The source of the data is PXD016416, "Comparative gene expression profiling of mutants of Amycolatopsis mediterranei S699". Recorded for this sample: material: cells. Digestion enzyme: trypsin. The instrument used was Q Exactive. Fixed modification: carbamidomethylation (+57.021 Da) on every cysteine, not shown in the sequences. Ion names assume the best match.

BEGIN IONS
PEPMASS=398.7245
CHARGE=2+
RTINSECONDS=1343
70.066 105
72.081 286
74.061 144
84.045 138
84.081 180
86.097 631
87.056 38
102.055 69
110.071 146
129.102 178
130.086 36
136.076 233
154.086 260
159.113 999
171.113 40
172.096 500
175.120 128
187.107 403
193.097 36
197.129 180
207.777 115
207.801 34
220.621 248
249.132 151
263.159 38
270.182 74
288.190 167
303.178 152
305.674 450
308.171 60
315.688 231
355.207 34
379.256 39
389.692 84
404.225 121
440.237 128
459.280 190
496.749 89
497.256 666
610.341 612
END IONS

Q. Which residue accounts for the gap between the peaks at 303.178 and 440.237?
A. For a gap of 137.059, the match is histidine (H), with residue mass 137.059.

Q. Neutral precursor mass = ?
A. The m/z less the proton mass (1.00728), all multiplied by 2, is 795.434 Da.

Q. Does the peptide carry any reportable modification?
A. Nope.

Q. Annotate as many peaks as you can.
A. 72.081 is imm. V, 86.097 is imm. L/I, 110.071 is imm. H, 159.113 is a2, 171.113 is int(LG), 175.120 is y1, 187.107 is b2, 220.621 is y4^2+, 249.132 is y5^2+, 270.182 is int(VLG), 303.178 is y3, 305.674 is y6^2+, 308.171 is int(LGH), 355.207 is y7^2+, 440.237 is y4, 497.256 is y5, 610.341 is y6

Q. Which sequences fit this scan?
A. SVLGHGAR (0.99)

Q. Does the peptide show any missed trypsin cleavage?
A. No missed sites.

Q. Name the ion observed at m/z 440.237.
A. Identity of m/z 440.237: y4 - the last 4 residues (HGAR), charge 1+.